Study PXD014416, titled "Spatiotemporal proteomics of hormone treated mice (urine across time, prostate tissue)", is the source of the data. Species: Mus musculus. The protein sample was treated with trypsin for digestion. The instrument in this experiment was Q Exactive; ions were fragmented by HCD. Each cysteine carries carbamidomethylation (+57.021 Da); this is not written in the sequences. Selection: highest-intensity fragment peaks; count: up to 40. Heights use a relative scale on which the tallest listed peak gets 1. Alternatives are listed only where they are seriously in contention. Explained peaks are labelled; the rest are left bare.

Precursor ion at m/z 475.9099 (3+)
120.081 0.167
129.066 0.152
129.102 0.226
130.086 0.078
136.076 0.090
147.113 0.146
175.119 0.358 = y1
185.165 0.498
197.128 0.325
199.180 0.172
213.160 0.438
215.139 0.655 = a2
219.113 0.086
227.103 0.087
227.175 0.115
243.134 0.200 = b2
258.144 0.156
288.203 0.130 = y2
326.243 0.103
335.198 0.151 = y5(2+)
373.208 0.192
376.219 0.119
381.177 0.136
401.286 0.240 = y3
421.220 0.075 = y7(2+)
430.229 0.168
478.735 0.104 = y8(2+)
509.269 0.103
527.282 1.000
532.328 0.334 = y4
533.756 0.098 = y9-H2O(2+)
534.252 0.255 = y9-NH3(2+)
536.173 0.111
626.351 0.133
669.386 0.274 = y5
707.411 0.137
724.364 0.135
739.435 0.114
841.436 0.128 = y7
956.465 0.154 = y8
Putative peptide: EIVQDGDHMIIR (high, 99%)
PTMs: none
Chemical formula: C60H100N18O20S
Error: -0.2 ppm
Backbone bonds with an ion: 8 of 11
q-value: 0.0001
Protein: Retinol-binding protein 1 (Rbp1, Q00915)
Location: 42-53
Species: Mus musculus
Probably mixed in: VLLVPGPEK (2+, m/z 476.29): 147.113 [y1]; 213.160 [b2]; 326.243 [b3]; 373.208 [y3]; 430.229 [y4]; 527.282 [y5]; 626.351 [y6]; 739.435 [y7]